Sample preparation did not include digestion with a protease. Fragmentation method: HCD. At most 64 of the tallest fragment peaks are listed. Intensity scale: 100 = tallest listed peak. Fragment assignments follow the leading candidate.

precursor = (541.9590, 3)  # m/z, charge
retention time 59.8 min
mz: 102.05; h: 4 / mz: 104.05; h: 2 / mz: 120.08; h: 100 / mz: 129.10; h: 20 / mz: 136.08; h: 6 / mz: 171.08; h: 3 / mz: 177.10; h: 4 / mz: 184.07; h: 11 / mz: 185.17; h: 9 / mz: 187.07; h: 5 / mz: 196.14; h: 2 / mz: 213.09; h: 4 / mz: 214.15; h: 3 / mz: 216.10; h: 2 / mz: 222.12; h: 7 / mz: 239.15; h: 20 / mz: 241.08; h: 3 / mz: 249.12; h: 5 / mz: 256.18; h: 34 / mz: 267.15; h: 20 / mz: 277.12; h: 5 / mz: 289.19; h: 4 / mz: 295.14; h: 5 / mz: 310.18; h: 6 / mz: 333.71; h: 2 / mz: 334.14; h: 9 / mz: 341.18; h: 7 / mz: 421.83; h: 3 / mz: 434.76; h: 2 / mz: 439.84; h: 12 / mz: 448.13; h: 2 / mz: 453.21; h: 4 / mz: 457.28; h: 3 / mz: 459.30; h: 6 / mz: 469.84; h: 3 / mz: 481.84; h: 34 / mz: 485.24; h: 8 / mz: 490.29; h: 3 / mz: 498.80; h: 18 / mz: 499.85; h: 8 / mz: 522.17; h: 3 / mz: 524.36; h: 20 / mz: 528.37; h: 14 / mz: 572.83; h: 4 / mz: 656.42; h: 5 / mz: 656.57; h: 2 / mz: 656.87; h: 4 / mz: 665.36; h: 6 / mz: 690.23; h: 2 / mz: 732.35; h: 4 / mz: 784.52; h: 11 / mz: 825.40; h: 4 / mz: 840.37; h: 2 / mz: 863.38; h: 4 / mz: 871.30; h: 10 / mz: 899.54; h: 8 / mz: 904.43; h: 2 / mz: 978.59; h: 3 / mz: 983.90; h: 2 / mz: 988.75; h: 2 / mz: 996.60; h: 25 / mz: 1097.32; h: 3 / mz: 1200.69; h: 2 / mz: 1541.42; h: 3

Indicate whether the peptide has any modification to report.
No modifications to list.

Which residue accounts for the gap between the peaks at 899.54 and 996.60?
The interval measures 97.06 and matches proline (P), residue mass 97.05.

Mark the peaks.
528.37  y4
656.42  y5 +Q
784.52  y6 +K
899.54  y7 +D
996.60  y8 +P
498.80  y8²⁺
1200.69  y10 +GF
665.36  y11²⁺ +E
295.14  b2 +FF
840.37  b7
129.10  y1-H2O
978.59  y8-H2O
490.29  y8-NH3²⁺
656.87  y11-NH3²⁺
267.15  a2
187.07  EG internal
213.09  PD internal
249.12  FE-CO internal
277.12  FE internal
334.14  FEG internal
341.18  PDK internal
102.05  imm. E
120.08  imm. F

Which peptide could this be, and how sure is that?
FFEGFPDKQPRKK - 99%

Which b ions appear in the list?
b2 and b7.

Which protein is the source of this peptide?
Protein S100-A4 (S100A4, P26447), residues 89 to 101.

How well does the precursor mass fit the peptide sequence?
m/z calculated: 541.9596. Resulting error: -1.1 ppm.

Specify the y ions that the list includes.
y4, y5, y6, y7, y8, y10 and y11.